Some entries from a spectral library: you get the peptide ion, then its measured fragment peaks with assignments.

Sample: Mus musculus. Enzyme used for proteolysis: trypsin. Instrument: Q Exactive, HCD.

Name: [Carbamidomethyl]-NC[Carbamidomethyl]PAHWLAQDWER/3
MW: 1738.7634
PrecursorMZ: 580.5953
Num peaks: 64
130.07 12
133.04 11 imm. C(cam)
144.08 19 a1
159.09 31 imm. W
172.07 19 b1
175.12 19 y1
182.06 10
185.16 11
189.10 48
209.10 6 internal AH
213.16 6
216.11 4
287.08 8
296.15 8 internal HW-CO
304.11 15 a2
304.16 8 y2
306.16 23 internal PAH
324.15 11 internal HW
332.10 20 b2
358.16 8 y5-H2O++
395.18 4 internal AHW
412.17 5 b6++
464.24 8
490.24 49 y3
492.23 16 internal PAHW
513.31 6
577.32 9
578.22 6
605.26 41
609.25 4 a5
620.22 5 b5-NH3
620.80 39 y9++
628.84 6
637.25 13 b5
656.32 7 y10++
661.31 7
676.36 8 internal PAHWLA
695.84 4 y11-H2O++
696.33 6 y11-NH3++
704.84 42 y11++
708.86 7
715.31 5 y5-H2O
716.30 19 y5-NH3
733.33 50 y5
764.29 13
765.42 6
769.33 7
776.34 5 y12-NH3++
784.85 8 y12++
787.33 4 y6-NH3
804.36 100 y6
806.30 6 b6-NH3
823.33 5 b6
824.85 5
845.34 5
877.38 9
883.51 5
900.42 4 y7-NH3
917.45 68 y7
919.44 7
948.46 6
1086.50 5 y8-NH3
1103.53 60 y8
1240.58 6 y9
P(correct): 85%